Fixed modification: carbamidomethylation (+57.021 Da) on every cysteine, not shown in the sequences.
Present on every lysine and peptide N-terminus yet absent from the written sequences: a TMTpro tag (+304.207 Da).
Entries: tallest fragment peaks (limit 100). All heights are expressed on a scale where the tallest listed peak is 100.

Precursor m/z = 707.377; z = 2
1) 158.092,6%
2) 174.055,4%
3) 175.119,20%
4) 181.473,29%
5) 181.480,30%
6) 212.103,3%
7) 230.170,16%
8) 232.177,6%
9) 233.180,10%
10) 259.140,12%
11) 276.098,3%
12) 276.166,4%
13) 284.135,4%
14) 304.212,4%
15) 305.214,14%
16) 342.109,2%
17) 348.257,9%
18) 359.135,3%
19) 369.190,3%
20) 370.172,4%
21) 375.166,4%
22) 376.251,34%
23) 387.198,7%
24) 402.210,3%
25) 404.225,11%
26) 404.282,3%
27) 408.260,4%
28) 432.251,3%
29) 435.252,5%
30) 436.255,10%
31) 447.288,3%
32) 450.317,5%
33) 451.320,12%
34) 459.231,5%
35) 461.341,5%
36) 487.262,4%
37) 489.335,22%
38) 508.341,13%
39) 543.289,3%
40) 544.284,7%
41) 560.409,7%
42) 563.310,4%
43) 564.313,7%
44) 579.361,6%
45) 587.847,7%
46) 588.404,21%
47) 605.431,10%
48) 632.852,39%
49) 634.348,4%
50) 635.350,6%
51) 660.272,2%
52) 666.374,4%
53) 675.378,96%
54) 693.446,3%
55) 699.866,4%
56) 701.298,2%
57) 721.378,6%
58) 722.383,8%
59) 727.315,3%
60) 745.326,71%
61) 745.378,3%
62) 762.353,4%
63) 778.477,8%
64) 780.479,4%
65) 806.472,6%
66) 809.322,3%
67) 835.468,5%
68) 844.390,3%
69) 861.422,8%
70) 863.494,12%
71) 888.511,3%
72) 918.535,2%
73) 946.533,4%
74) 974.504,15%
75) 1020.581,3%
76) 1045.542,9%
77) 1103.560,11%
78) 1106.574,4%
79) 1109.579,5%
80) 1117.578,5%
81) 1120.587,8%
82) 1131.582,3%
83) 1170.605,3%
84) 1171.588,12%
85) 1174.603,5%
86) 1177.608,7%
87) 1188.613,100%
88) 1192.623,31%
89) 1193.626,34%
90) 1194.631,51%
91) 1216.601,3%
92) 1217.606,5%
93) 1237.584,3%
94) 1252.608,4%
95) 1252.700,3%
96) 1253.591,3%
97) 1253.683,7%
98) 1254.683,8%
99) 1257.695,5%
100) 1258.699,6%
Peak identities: 175.119 = y1 +R | 276.166 = y2 +T | 404.225 = y3 +Q | 376.251 = b1 +A | 489.335 = b2 +I | 588.404 = b3 +V | 806.472 = b4 +W(diox) | 863.494 = b5 +G | 158.092 = y1-NH3 | 259.140 = y2-NH3 | 387.198 = y3-NH3 | 487.262 = y4-CH4SO | 544.284 = y5-CH4SO | 762.353 = y6-CH4SO | 809.322 = y6-NH3 | 861.422 = y7-CH4SO | 974.504 = y8-CH4SO | 946.533 = b6-CH4SO | 1120.587 = b7-H2O | 348.257 = a1 | 461.341 = a2 | 560.409 = a3 | 778.477 = a4 | 675.378 = prec-CH4SO++ | 305.214 = tag ion
Best match: AIVW(diox)GM(ox)QTR (fairly confident)
Calculated mass: 1412.7407 Da
Bond coverage: 8 of 8
Order not fixed by the main ion series: none

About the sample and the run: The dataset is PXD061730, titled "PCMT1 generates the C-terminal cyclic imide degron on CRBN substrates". Species in the dataset: Homo sapiens and Mus musculus. Recorded for this sample: run type: fraction series; material: hippocampus; tmt channels: wild type and Crbn knockout mice (4 each); fraction: 10. Protease: trypsin. Recorded with HCD fragmentation (instrument: Orbitrap Eclipse).